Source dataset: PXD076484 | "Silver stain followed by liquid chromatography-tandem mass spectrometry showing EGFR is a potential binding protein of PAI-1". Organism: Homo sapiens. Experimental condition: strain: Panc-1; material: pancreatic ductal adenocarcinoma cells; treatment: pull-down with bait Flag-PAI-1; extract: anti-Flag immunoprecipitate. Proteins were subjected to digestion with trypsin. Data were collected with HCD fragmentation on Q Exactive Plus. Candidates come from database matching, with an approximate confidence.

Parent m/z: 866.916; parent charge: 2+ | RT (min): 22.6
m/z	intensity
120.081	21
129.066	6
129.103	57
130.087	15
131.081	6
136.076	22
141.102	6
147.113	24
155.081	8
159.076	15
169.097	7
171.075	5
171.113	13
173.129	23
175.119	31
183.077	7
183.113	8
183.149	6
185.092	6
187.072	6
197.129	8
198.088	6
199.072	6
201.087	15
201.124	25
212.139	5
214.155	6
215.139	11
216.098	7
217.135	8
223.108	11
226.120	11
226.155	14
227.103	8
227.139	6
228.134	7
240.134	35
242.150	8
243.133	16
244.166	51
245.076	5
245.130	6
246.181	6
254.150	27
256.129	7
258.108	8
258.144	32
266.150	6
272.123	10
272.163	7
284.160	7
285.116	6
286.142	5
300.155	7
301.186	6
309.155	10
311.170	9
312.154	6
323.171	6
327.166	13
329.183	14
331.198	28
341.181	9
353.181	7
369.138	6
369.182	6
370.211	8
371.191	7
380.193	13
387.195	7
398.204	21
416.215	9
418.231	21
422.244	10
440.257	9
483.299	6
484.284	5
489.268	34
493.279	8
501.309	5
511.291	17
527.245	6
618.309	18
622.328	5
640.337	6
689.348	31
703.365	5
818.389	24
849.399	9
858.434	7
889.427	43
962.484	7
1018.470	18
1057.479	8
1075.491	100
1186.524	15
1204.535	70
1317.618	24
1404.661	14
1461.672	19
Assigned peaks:
| m/z | ion |
|---|---|
| 129.103 | y_1-H2O |
| 130.087 | y_1-NH3 |
| 131.081 | a_2 |
| 147.113 | y_1 |
| 159.076 | b_2 |
| 171.113 | internal LG |
| 173.129 | internal SL-CO |
| 183.077 | internal EA-H2O |
| 183.113 | internal SL-H2O |
| 185.092 | internal SP |
| 187.072 | internal EG |
| 201.087 | internal EA |
| 201.124 | internal SL |
| 215.139 | internal LE-CO |
| 226.155 | y_2-H2O |
| 227.139 | y_2-NH3 |
| 240.134 | internal SLG-H2O |
| 243.133 | internal LE |
| 244.166 | y_2 |
| 254.150 | b_3-H2O |
| 258.108 | internal GEA |
| 258.144 | internal SLG |
| 272.123 | internal AEA |
| 272.163 | b_3 |
| 300.155 | internal LEG |
| 301.186 | a_4 |
| 311.170 | b_4-H2O |
| 329.183 | b_4 |
| 331.198 | y_3 |
| 398.204 | b_5-H2O |
| 416.215 | b_5 |
| 418.231 | y_4 |
| 489.268 | y_5 |
| 511.291 | b_6-H2O |
| 618.309 | y_6 |
| 640.337 | b_7-H2O |
| 689.348 | y_7 |
| 818.389 | y_8 |
| 889.427 | y_9 |
| 1018.470 | y_10 |
| 1057.479 | y_11-H2O |
| 1075.491 | y_11 |
| 1186.524 | y_12-H2O |
| 1204.535 | y_12 |
| 1317.618 | y_13 |
| 1404.661 | y_14 |
| 1461.672 | y_15 |
Rank 1: ASLGSLEGEAEAEASSPK, probability 99%
PTMs: none | Elemental formula: C71H117N19O31 | Intensity explained: 70% | Bond coverage: 16 of 17 | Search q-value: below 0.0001 | Protein: Neuroblast differentiation-associated protein AHNAK (AHNAK, Q09666) | Position in protein: 5748-5765